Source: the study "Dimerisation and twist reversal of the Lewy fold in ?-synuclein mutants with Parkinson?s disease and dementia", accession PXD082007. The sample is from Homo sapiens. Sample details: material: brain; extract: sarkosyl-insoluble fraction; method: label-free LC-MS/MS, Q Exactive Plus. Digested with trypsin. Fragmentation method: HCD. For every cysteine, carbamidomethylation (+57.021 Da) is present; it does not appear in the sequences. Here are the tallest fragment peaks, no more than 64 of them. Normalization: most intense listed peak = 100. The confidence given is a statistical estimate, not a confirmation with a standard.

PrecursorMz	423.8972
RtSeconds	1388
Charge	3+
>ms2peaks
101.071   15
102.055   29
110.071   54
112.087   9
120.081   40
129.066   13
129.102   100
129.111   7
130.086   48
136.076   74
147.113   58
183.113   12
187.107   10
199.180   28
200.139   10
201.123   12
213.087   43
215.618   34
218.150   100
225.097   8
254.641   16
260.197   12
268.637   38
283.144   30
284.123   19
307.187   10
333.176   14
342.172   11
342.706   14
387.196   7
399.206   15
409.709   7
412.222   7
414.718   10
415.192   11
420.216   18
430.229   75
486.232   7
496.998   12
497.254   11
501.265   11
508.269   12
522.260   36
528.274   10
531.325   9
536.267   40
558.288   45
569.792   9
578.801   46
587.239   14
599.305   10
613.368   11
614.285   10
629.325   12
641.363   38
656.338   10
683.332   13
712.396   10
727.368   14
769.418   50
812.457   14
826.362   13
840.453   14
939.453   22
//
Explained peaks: 147.113 [y1+ +K], 218.150 [y2+ +A], 333.176 [y3+ +D], 430.229 [y4+ +P], 215.618 [y4++], 501.265 [y5+ +A], 558.288 [y6+ +G], 629.325 [y7+ +A], 522.260 [y10++ +REE], 578.801 [y11++ +I], 641.363 [b5+], 712.396 [b6+ +A], 769.418 [b7+ +G], 840.453 [b8+ +A], 129.102 [y1-H2O+], 130.086 [y1-NH3+], 200.139 [y2-H2O+], 201.123 [y2-NH3+], 412.222 [y4-H2O+], 569.792 [y11-H2O++], 199.180 [a2+], 613.368 [a5+], 812.457 [a8+], 101.071 [int AG-CO], 129.066 [int AG], 213.087 [int PD], 284.123 [int APD], 415.192 [int REE], 486.232 [int REEA], 528.274 [int IREE], 102.055 [Imm-E], 112.087 [Imm-R-NH3]
Peptide: LIREEAGAPDAK
Probability correct: 0.99
Mods: none | Elemental formula: C54H92N16O19 | Calculated monoisotopic mass: 1268.6725 Da | Matched intensity: 62% | Cleavages seen: 9 of 11 | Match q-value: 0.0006 | Protein: Arf-GAP with GTPase, ANK repeat and PH domain-containing protein 2 (AGAP2, Q99490) | Protein positions: 456-467 | Protein's organism: Homo sapiens | Measured neutral mass: 1268.670 Da | Peptide ends: one end was not made by the enzyme